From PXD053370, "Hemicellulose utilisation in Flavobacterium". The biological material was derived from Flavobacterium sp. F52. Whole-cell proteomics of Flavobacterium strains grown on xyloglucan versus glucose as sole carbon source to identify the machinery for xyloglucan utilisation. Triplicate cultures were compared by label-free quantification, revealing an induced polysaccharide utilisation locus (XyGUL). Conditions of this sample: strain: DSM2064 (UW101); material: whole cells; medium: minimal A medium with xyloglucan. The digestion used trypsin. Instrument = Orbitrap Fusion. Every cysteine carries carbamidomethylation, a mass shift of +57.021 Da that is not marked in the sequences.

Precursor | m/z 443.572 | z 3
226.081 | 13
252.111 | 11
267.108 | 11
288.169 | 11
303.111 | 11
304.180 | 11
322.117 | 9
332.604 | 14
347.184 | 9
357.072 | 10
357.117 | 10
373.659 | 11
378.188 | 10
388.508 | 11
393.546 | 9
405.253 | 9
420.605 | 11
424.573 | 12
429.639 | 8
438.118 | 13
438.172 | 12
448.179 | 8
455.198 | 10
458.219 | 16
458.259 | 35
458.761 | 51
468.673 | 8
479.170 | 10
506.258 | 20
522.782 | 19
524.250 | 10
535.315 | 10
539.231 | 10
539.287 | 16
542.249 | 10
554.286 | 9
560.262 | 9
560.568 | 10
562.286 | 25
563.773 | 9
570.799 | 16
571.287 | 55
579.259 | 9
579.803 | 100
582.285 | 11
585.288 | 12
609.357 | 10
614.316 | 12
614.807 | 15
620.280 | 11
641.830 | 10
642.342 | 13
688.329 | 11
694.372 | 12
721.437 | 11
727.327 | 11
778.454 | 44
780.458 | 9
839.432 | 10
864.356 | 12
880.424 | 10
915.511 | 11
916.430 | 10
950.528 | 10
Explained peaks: 438.172 internal-NEHG; 458.259 y8 2+; 522.782 y9 2+; 570.799 y10-H2O 2+; 571.287 y10-NH3 2+; 579.803 y10 2+; 721.437 y6; 778.454 y7; 915.511 y8
Ranked matches:
* GLNEHGIINHPK: 90%
Bonds covered: 5 of 11
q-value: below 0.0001
Observed mass: 1327.694 Da